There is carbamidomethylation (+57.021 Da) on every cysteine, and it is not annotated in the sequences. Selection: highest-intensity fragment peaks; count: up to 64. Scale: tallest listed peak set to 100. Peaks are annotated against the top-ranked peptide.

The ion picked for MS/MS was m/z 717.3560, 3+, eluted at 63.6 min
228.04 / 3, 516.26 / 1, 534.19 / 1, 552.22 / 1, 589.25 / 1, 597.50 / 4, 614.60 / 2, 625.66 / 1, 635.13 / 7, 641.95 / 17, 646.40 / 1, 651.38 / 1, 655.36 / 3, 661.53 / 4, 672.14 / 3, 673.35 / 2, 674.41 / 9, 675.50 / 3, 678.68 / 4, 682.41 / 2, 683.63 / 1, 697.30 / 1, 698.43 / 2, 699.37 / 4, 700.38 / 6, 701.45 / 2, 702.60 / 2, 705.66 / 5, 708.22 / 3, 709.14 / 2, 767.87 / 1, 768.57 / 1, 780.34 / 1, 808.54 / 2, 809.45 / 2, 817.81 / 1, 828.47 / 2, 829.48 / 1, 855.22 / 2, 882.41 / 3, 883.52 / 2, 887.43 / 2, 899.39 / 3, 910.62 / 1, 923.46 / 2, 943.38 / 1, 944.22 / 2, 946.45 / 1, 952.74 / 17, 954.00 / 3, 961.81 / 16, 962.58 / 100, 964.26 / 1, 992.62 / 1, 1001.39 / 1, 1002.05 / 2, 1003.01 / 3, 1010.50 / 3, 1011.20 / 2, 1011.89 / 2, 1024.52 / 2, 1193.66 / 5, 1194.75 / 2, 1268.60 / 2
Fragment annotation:
| m/z | ion |
|---|---|
| 641.95 | y16(3+) |
| 961.81 | y16(2+) |
| 635.13 | y11(2+) |
| 661.53 | y6 |
| 699.37 | y12(2+) |
| 228.04 | b2 |
| 672.14 | b11(2+) |
| 882.41 | b7 |
| 808.54 | y7 |
| 1024.52 | y9 |
| 614.60 | b10(2+) |
| 883.52 | b7 isotope |
| 809.45 | y7 isotope |
Peptide call: VQPYKHEPFTDFTVEANK
Chance of being right: 99%
Modifications: none
Formula: C99H144N24O30
Monoisotopic mass: 2149.0480 Da
Bond coverage: 7 of 17
Measured neutral mass: 2149.046 Da

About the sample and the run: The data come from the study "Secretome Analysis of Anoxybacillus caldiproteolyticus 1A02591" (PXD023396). Organism: Thermaerobacillus caldiproteolyticus. Experimental condition: strain: 1A02591; material: culture supernatant (secretome); medium: casein medium (0.3% casein, 0.2% yeast extract, artificial seawater, pH 7.5); time: 12 h growth at 55°C; extract: TCA/acetone precipitated proteins, trypsin digest; genome: JAEILW000000000. Digestion protease: trypsin. Instrument: LTQ Orbitrap Elite, CID. Expect fragment mass errors of up to 0.5 m/z.